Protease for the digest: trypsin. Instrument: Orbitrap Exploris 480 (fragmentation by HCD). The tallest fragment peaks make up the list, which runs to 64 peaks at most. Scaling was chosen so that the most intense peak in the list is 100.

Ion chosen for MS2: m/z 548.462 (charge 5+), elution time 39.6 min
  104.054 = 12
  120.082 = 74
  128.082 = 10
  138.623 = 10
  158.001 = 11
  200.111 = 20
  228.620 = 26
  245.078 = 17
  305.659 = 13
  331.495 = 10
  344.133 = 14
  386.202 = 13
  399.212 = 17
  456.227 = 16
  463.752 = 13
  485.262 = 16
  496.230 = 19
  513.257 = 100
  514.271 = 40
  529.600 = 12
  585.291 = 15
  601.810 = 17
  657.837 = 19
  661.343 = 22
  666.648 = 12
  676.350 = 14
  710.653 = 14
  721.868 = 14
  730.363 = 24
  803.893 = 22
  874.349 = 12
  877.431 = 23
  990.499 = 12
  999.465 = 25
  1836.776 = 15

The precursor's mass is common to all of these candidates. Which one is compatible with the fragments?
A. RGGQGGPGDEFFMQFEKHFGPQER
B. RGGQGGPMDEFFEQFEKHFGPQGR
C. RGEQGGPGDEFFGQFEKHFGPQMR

It is B, RGGQGGPMDEFFEQFEKHFGPQGR. A count of matched b and y ions gives 6 for A, 16 for B and 0 for C.

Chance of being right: 99%
Assignments: 514.271 y5, 661.343 y6, 463.752 y8++, 601.810 y10++, 730.363 y12++, 803.893 y13++, 877.431 y14++, 585.291 y14+++, 999.465 y16++, 666.648 y16+++, 399.212 b4, 200.111 b4++, 456.227 b5, 228.620 b5++, 513.257 b6, 305.659 b7++, 496.230 b6-NH3, 485.262 a6, 245.078 int(DE), 104.054 M immonium, 120.082 F immonium